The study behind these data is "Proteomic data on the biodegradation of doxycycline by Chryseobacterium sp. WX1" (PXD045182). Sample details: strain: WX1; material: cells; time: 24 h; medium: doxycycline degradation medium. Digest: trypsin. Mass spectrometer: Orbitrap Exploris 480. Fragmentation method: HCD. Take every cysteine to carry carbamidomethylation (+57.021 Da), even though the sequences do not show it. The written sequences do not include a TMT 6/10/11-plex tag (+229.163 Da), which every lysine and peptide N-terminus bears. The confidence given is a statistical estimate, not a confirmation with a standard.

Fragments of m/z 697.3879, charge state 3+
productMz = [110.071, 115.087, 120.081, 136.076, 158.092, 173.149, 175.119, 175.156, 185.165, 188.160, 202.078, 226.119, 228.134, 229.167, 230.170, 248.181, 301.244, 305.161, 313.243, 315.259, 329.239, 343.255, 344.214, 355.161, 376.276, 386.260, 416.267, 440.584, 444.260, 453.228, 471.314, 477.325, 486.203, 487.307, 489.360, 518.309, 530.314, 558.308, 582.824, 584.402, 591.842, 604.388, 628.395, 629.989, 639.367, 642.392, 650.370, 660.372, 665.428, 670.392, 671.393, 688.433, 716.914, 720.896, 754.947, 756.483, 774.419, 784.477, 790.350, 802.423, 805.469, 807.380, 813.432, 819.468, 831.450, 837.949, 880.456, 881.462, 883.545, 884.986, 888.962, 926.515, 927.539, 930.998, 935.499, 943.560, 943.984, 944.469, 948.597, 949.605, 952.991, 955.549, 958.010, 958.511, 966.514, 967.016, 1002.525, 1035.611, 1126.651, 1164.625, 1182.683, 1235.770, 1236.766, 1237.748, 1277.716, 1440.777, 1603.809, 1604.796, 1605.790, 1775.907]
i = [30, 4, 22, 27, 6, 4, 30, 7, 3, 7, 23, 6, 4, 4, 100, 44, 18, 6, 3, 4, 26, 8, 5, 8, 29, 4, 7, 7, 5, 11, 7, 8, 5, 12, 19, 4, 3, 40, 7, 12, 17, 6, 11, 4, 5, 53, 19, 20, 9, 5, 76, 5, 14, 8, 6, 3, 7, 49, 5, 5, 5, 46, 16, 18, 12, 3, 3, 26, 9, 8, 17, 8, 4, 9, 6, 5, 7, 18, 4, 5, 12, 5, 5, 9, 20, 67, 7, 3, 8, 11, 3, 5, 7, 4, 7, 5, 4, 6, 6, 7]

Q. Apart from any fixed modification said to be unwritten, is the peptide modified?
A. Nope.

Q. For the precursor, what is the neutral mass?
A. The neutral mass is 2089.142 Da, from (m/z − 1.00728) × 3.

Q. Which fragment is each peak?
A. 175.119 = y1 +R, 453.228 = y3 +MF, 807.380 = y6 +PQE, 1164.625 = y7 +K, 582.824 = y7++, 1277.716 = y8 +L, 639.367 = y8++, 1440.777 = y9 +Y, 720.896 = y9++, 802.423 = y10++ +Y, 837.949 = y11++ +A, 881.462 = y12++ +S, 329.239 = b1 +V, 416.267 = b2 +S, 487.307 = b3 +A, 650.370 = b4 +Y, 813.432 = b5 +Y, 926.515 = b6 +L, 642.392 = b7++ +K, 754.947 = b9++ +PQ, 819.468 = b10++ +E, 884.986 = b11++ +M, 958.511 = b12++ +F, 158.092 = y1-NH3, 305.161 = y2-NH3, 790.350 = y6-NH3, 301.244 = a1, 355.161 = int PQE, 486.203 = int PQEM, 120.081 = F immonium, 136.076 = Y immonium, 230.170 = tag ion

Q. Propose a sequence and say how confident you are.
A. VSAYYLKPQEMFR (prob. 0.99)

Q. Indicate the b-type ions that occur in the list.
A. b1, b2, b3, b4, b5, b6, b7, b9, b10, b11 and b12.

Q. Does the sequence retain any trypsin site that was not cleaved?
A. Zero missed sites.